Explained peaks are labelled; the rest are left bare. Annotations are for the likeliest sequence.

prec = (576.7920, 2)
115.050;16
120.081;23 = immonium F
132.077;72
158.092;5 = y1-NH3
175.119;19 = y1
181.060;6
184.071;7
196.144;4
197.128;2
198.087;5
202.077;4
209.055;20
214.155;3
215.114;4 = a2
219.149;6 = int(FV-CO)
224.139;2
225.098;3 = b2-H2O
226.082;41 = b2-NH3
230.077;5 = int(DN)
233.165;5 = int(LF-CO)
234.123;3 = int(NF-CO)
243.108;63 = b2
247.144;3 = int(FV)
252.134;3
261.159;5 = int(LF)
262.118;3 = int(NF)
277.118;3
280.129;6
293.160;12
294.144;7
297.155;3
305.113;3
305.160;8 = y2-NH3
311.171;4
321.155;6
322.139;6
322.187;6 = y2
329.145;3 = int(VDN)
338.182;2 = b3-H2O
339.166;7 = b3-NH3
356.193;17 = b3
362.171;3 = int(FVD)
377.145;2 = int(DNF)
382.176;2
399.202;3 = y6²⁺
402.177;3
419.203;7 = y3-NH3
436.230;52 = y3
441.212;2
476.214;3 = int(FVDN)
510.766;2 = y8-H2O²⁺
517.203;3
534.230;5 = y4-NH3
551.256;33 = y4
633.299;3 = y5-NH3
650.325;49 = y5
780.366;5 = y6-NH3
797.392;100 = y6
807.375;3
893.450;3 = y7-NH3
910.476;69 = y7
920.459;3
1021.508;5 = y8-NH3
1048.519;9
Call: NQLFVDNFR [99%]
From protein: Arginine--tRNA ligase (argS, A0A0N1KSB5)
Measured neutral mass: 1151.569 Da

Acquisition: The biological material was derived from Chryseobacterium sp. P567. Protease: trypsin. The instrument in this experiment was Orbitrap Exploris 480; ions were fragmented by HCD.